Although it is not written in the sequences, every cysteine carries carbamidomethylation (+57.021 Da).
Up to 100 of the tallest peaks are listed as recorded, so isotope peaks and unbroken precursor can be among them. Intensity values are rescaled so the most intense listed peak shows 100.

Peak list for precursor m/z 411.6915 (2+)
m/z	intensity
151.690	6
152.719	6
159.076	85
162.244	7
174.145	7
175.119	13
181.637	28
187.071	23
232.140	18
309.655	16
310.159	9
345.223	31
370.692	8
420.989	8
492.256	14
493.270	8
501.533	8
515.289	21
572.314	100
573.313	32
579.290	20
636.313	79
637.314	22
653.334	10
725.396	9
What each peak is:
mz,ion
175.119,y1 +R
232.140,y2 +G
345.223,y3 +L
492.256,y4 +M[Oxidation]
579.290,y5 +S
636.313,y6 +G
187.071,b2 +DA
515.289,y5-CH4SO
572.314,y6-CH4SO
309.655,y6-H2O²⁺
159.076,a2
310.159,y6-H2O²⁺+i
573.313,y6-CH4SO+i
637.314,y6+i
Leading candidate: DAGSM[Oxidation]LGR [confident]
Modified residues: oxidation on M5
Elemental formula: C31H55N11O13S
Calculated monoisotopic mass: 821.3702 Da
Precursor error: -2.1 ppm
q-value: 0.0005
Protein's organism: Saccharomyces cerevisiae
Observed mass: 821.368 Da

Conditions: The sample was prepared from Saccharomyces cerevisiae. Recorded for this sample: strain: BY4741; material: isolated vacuoles; genotype: wild type; time: stationary phase. Digest: trypsin. Peptides were fragmented with HCD and the spectra were recorded on Orbitrap Eclipse.